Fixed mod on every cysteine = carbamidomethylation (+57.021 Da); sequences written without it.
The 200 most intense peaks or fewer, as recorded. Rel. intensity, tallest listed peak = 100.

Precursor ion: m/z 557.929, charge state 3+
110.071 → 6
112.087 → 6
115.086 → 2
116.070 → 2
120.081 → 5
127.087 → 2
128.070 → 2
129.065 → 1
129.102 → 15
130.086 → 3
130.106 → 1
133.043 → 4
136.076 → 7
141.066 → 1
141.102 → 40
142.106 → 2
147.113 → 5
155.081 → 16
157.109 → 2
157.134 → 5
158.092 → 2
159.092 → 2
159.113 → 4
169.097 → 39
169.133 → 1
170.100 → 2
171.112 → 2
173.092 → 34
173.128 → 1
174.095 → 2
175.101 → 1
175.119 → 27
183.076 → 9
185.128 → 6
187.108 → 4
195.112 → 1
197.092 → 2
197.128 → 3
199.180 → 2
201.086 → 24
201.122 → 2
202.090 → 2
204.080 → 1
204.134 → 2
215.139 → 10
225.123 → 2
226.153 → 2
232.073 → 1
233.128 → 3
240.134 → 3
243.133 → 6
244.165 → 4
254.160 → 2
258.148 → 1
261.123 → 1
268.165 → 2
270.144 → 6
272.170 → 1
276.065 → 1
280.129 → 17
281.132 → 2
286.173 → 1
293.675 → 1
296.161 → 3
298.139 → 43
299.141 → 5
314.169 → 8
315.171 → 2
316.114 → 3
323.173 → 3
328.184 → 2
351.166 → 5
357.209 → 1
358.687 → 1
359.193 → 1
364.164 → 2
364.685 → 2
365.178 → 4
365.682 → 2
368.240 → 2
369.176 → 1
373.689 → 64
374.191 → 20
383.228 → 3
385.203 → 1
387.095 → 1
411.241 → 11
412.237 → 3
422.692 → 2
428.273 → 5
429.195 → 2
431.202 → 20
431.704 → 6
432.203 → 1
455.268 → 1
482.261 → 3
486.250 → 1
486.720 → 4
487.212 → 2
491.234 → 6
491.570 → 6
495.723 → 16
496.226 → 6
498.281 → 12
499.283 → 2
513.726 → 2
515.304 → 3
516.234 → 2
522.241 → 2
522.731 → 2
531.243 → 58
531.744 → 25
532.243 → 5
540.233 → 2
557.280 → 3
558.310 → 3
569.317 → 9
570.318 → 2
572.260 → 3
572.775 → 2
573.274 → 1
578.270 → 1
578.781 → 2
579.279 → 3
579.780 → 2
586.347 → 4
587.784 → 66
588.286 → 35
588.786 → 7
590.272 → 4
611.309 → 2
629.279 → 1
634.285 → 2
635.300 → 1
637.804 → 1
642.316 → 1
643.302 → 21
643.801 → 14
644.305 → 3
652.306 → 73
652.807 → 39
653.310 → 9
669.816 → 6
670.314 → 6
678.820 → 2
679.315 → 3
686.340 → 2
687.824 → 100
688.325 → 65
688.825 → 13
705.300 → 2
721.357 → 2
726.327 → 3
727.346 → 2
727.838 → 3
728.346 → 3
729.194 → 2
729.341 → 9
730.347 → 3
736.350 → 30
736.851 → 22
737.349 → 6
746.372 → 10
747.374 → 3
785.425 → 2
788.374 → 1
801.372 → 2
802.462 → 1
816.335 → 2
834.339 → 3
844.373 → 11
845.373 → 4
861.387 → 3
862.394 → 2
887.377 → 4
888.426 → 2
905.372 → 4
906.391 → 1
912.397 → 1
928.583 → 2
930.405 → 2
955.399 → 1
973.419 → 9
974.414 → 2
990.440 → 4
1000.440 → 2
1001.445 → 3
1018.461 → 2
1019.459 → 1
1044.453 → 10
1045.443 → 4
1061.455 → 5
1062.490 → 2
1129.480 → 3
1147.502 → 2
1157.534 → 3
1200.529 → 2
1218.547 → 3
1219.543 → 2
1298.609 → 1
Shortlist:
1. EAPAELAEDCASPRR | firm
Mods: only the fixed ones | Chemical formula: C67H110N22O26S | Calculated monoisotopic mass: 1670.7682 Da | Share of listed intensity explained: 83% | Bond coverage: 12 of 14 | Measured neutral mass: 1670.765 Da
Peak labels: 112.087 immonium R-NH3, 133.043 immonium C(cam), 141.102 int(AP-CO), 142.106 int(AP-CO) isotope, 157.109 y_1-H2O, 157.134 int(LA-CO), 158.092 y_1-NH3, 169.097 int(AP), 170.100 int(AP) isotope, 173.092 a_2, 174.095 a_2 isotope, 175.119 y_1, 183.076 b_2-H2O, 185.128 int(LA), 201.086 b_2, 202.090 b_2 isotope, 204.080 int(CA-CO), 215.139 int(EL-CO), 225.123 int(EL-H2O), 232.073 int(CA), 240.134 int(APA), 243.133 int(EL), 254.160 int(PR), 270.144 a_3, 276.065 int(DC), 280.129 b_3-H2O, 281.132 b_3-H2O isotope, 293.675 y_5++, 296.161 int(AEL-H2O), 298.139 b_3, 299.141 b_3 isotope, 314.169 int(AEL), 315.171 int(AEL) isotope, 316.114 int(AED), 351.166 b_4-H2O, 364.685 y_6-H2O++, 365.178 y_6-NH3++, 365.682 y_6-NH3++ isotope, 369.176 b_4, 373.689 y_6++, 374.191 y_6++ isotope, 411.241 y_3-NH3, 422.692 y_7-NH3++, 428.273 y_3, 429.195 int(LAED), 431.202 y_7++, 431.704 y_7++ isotope, 432.203 y_7++ 2nd isotope, 482.261 int(PAELA), 486.720 y_8-H2O++, 487.212 y_8-NH3++, 491.234 y_13+++, 491.570 y_13+++ isotope, 495.723 y_8++, 496.226 y_8++ isotope, 498.281 y_4-NH3, 499.283 y_4-NH3 isotope, 515.304 y_4, 522.241 y_9-H2O++, 522.731 y_9-NH3++, 531.243 y_9++, 531.744 y_9++ isotope, 532.243 y_9++ 2nd isotope, 569.317 y_5-NH3, 570.318 y_5-NH3 isotope, 578.781 y_10-H2O++, 586.347 y_5, 587.784 y_10++, 588.286 y_10++ isotope, 588.786 y_10++ 2nd isotope, 643.302 y_11-H2O++, 643.801 y_11-H2O++ isotope, 644.305 y_11-H2O++ 2nd isotope, 652.306 y_11++, 652.807 y_11++ isotope, 653.310 y_11++ 2nd isotope, 678.820 y_12-H2O++, 679.315 y_12-NH3++, 687.824 y_12++, 688.325 y_12++ isotope, 688.825 y_12++ 2nd isotope, 727.346 y_13-H2O++, 727.838 y_13-NH3++, 728.346 y_13-NH3++ isotope, 729.341 y_6-NH3, 730.347 y_6-NH3 isotope, 736.350 y_13++, 736.851 y_13++ isotope, 737.349 y_13++ 2nd isotope, 746.372 y_6, 747.374 y_6 isotope, 844.373 y_7-NH3, 845.373 y_7-NH3 isotope, 973.419 y_8-NH3, 974.414 y_8-NH3 isotope, 990.440 y_8, 1044.453 y_9-NH3, 1157.534 y_10-NH3

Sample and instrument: Fragmented by HCD. Source: synthetic peptides.